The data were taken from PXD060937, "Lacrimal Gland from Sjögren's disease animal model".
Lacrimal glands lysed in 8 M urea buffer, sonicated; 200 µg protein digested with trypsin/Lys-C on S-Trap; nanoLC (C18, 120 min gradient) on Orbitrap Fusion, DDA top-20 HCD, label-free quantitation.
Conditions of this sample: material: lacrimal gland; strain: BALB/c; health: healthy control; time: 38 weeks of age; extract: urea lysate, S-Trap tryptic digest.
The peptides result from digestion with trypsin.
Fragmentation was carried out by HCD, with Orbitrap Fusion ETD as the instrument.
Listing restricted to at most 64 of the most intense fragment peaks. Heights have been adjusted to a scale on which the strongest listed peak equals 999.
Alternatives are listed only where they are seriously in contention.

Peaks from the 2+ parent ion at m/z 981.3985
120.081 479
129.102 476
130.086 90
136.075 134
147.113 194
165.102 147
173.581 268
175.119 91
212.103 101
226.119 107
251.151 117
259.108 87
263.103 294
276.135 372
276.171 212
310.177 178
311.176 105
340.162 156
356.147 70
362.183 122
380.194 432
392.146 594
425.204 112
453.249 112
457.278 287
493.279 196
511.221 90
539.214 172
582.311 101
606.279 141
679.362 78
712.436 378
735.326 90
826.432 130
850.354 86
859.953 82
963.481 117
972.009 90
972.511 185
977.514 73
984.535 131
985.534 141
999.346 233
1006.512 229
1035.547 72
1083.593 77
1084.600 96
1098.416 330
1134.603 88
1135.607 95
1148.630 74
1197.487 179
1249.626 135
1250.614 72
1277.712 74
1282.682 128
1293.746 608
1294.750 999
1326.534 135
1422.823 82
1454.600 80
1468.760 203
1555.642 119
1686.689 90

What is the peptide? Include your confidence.
FQMTQEVVC[Methylthio]DEC[Methylthio]PNVK
Reliability: 99%

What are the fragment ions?
120.081 (Imm-F); 129.102 (y1-H2O); 130.086 (y1-NH3); 147.113 (y1); 259.108 (b2-NH3); 276.135 (b2); 311.176 (internal PNV); 457.278 (y4); 606.279 (y5); 735.326 (y6); 850.354 (y7); 963.481 (b8); 999.346 (y8); 1098.416 (y9); 1197.487 (y10); 1326.534 (y11); 1454.600 (y12); 1555.642 (y13); 1686.689 (y14)
Probably mixed in: EIHLWFKPEELIDYK, charge 2, m/z 980.51; its peaks: 310.177 (y2); 380.194 (b3); 425.204 (y3); 493.279 (b4); 679.362 (b5); 826.432 (b6); 1006.512 (y8)